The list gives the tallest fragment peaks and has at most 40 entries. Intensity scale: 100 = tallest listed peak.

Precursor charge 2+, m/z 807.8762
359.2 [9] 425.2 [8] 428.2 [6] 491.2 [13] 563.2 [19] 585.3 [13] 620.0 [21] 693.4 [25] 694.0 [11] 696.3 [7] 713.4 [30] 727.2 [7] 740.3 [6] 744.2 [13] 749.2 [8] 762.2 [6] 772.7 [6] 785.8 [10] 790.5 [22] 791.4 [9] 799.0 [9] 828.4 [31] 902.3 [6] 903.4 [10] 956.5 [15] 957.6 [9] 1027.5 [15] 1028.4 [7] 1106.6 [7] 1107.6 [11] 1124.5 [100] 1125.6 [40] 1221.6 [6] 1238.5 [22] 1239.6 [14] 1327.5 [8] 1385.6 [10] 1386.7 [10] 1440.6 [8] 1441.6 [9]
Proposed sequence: (cam)-ATFNPAQDQC(cam)HIR, 0.75
Observed mass: 1613.738 Da
What each peak is: y3 425.2, y4 585.3, y5 713.4, y6 828.4, y7 956.5, y8 1027.5, y9 1124.5, y10 1238.5, y10++ 620.0, y11 1385.6, y11++ 693.4, y12++ 744.2, b4 491.2, b8 902.3, b11 1327.5, b12 1440.6, y5-NH3 696.3, y9-H2O 1106.6, y9-NH3 1107.6, y10-NH3 1221.6, b3-H2O 359.2, parent-H2O++ 799.0, y7 isotope 957.6, y8 isotope 1028.4, y9 isotope 1125.6, y10 isotope 1239.6, y11 isotope 1386.7, b12 isotope 1441.6

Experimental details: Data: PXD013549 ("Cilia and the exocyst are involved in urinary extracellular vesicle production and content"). The biological source of the sample is Canis lupus familiaris. The sample: strain: MDCK; material: extracellular vesicles from conditioned medium; medium: MEM with 5% exosome-depleted FBS; extract: ultracentrifugation pellet, tryptic digest. Enzyme used for proteolysis: trypsin. The peptides were measured on LTQ Orbitrap Elite. Fragment tolerance: 0.5 m/z.